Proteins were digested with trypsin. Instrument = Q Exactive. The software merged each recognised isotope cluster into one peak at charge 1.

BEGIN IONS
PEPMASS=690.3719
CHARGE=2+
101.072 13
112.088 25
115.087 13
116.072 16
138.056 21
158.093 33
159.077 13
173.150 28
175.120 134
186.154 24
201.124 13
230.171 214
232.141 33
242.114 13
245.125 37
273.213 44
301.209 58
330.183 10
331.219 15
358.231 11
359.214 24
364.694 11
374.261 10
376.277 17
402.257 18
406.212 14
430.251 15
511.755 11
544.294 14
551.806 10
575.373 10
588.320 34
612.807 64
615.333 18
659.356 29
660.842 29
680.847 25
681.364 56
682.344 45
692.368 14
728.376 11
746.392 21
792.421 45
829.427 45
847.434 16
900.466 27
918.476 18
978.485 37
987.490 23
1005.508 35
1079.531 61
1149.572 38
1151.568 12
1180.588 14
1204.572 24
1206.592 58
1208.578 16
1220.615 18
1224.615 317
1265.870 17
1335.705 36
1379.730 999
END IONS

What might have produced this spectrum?
[TMT6plex]-ATGEASTASLSR - near certain

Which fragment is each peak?
112.088 imm R-NH3
158.093 y1-NH3
175.120 y1
230.171 tag ion
245.125 y2-NH3
273.213 a1
301.209 b1
374.261 a2
402.257 b2
588.320 b4
659.356 b5
681.364 prec-H2O²⁺
728.376 b6-H2O
746.392 b6
792.421 y8
829.427 b7-H2O
847.434 b7
900.466 b8-H2O
918.476 b8
978.485 y10
987.490 b9-H2O
1005.508 b9
1079.531 y11
1379.730 prec

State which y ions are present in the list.
y1, y8, y10 and y11.